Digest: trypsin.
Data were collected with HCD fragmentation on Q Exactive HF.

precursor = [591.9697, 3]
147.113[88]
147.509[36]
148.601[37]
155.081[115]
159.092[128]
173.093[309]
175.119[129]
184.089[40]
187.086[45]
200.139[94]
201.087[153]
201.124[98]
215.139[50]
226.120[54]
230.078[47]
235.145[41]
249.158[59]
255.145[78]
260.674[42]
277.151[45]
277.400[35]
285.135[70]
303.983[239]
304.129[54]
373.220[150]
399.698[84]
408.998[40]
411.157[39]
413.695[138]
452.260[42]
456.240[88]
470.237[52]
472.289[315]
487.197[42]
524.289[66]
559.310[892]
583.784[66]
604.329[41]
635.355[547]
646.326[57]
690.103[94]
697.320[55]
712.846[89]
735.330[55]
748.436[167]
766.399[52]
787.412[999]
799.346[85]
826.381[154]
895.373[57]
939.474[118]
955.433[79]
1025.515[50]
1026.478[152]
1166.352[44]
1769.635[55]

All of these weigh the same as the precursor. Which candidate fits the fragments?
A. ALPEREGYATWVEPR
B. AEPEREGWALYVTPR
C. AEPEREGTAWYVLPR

The answer is AEPEREGWALYVTPR, option B. Compare the matched b and y ions: 2 for A, 9 for B and 3 for C.

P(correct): 99%
Fragment assignments:
| m/z | ion |
|---|---|
| 787.412 | y13^2+ |
| 635.355 | y5 |
| 472.289 | y4 |
| 173.093 | a2 |
| 748.436 | y6 |
| 201.087 | b2 |
| 1026.478 | b9 |
| 373.220 | y3 |
| 175.119 | y1 |
| 159.092 | W immonium |
| 201.124 | internal VT |
| 955.433 | b8 |
| 255.145 | y2-NH3 |